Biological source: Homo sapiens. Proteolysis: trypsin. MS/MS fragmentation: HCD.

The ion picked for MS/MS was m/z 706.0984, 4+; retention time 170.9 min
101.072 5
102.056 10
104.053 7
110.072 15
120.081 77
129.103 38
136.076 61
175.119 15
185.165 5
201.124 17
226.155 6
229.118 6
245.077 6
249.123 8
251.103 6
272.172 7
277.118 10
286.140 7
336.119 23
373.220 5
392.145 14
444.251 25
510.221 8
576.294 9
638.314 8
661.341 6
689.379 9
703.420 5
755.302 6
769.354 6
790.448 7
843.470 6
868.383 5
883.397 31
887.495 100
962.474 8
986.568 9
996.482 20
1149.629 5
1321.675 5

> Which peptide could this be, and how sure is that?
KPPEADMNIFEDIGDYVPSTTKTPR (confidence 0.99)

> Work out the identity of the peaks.
| m/z | ion |
|---|---|
| 102.06 | imm. E |
| 104.05 | imm. M |
| 120.08 | imm. F |
| 136.08 | imm. Y |
| 175.12 | y(1) |
| 201.12 | int(DI-CO) |
| 226.16 | b(2) |
| 229.12 | int(DI) |
| 245.08 | int(ED) |
| 249.12 | int(FE-CO) |
| 272.17 | y(2) |
| 277.12 | int(FE) |
| 286.14 | int(DIG) |
| 336.12 | int(GDY) |
| 373.22 | y(3) |
| 392.15 | int(FED) |
| 444.25 | y(8)++ |
| 510.22 | int(PPEAD) |
| 638.31 | b(6) |
| 661.34 | y(12)++ |
| 769.35 | b(7) |
| 790.45 | y(7) |
| 883.40 | b(8) |
| 887.50 | y(8) |
| 986.57 | y(9) |
| 996.48 | b(9) |
| 1149.63 | y(10) |
| 1321.68 | y(12) |

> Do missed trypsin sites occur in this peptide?
Cleavage was missed after K22, for a total of 1.

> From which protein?
Protein Red (IK, Q13123), residues 310 to 334.

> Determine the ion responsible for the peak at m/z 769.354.
At m/z 769.354 the ion is b(7), which denotes the first 7 residues (KPPEADM), charge 1+.